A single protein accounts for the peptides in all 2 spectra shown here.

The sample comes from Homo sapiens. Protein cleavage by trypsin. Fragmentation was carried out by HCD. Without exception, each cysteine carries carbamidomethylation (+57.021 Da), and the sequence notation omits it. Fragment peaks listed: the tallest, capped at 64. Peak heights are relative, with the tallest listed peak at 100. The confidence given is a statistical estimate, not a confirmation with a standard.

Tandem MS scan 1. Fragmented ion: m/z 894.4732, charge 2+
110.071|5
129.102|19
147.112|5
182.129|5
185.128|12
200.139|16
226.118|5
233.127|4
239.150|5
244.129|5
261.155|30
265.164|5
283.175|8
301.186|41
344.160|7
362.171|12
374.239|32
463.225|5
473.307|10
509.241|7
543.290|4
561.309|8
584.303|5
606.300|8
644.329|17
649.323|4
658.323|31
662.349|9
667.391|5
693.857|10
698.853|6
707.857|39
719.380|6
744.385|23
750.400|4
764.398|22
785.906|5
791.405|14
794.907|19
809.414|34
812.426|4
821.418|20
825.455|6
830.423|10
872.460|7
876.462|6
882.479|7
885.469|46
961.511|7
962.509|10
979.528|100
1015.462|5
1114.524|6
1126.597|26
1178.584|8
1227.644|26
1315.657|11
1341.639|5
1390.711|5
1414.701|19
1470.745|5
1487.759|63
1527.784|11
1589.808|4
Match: KATPYTFPGGTGHVINK [0.99]
Assigned peaks: {"y1 +K": 147.112, "y2 +N": 261.155, "y3 +I": 374.239, "y4 +V": 473.307, "y6 +GH": 667.391, "y8 +GT": 825.455, "y9 +G": 882.479, "y10 +P": 979.528, "y11 +F": 1126.597, "y12 +T": 1227.644, "y13 +Y": 1390.711, "y14 +P": 1487.759, "y14²⁺": 744.385, "y15²⁺ +T": 794.907, "y16²⁺ +A": 830.423, "b2 +KA": 200.139, "b3 +T": 301.186, "b6 +PYT": 662.349, "b7 +F": 809.414, "b12": 1178.584, "b13²⁺ +H": 658.323, "b14 +V": 1414.701, "b14²⁺": 707.857, "b15 +I": 1527.784, "b15²⁺": 764.398, "b16²⁺ +N": 821.418, "y1-H2O": 129.102, "y2-NH3": 244.129, "y10-H2O": 961.511, "y10-NH3": 962.509, "y14-NH3": 1470.745, "y15-H2O²⁺": 785.906, "b2-H2O": 182.129, "b3-H2O": 283.175, "b5-H2O": 543.290, "b7-H2O": 791.405, "b13-H2O²⁺": 649.323, "b14-H2O²⁺": 698.853, "prec-H2O²⁺": 885.469, "internal TPY-H2O": 344.160, "internal TPY": 362.171, "internal PYTF": 509.241, "immonium H": 110.071}

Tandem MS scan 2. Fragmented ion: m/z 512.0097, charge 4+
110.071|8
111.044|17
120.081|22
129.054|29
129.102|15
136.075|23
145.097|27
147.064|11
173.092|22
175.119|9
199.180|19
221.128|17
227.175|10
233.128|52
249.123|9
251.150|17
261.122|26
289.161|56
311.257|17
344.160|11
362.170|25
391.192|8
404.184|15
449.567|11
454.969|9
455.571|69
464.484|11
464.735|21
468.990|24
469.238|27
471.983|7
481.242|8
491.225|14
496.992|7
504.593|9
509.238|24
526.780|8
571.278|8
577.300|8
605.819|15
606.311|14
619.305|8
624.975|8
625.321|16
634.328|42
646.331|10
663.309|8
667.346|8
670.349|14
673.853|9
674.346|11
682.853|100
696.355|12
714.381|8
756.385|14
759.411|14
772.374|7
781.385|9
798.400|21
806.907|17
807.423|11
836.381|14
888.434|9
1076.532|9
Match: ATPYTFPGGTGHVINKN(deam)NR [0.95]
Assigned peaks: {"y1 +R": 175.119, "y2 +N": 289.161, "y3 +N(deam)": 404.184, "y5 +NK": 646.331, "y6 +I": 759.411, "y9²⁺ +GHV": 526.780, "y10²⁺ +T": 577.300, "y11²⁺ +G": 605.819, "y12²⁺ +G": 634.328, "y13²⁺ +P": 682.853, "y13³⁺": 455.571, "y14²⁺ +F": 756.385, "y14³⁺": 504.593, "y15²⁺ +T": 806.907, "y16²⁺ +Y": 888.434, "y17³⁺ +P": 624.975, "y17⁴⁺": 468.990, "b2 +AT": 173.092, "y12-H2O²⁺": 625.321, "y13-H2O²⁺": 673.853, "y13-NH3²⁺": 674.346, "y15-NH3²⁺": 798.400, "b6-H2O": 663.309, "a2": 145.097, "internal TF-CO": 221.128, "internal PY-CO": 233.128, "internal TF": 249.123, "internal PY": 261.122, "internal TPY-H2O": 344.160, "internal TPY": 362.170, "internal PYTF": 509.238, "immonium H": 110.071, "immonium F": 120.081, "immonium Y": 136.075, "y17⁴⁺ 13C": 469.238}

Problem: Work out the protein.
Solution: Polypeptide N-acetylgalactosaminyltransferase 13 (GALNT13, Q8IUC8).

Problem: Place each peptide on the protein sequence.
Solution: KATPYTFPGGTGHVINK (347-363), ATPYTFPGGTGHVINKNNR (348-366).

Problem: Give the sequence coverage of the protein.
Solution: The covered part amounts to 20 of 556 residues (4%).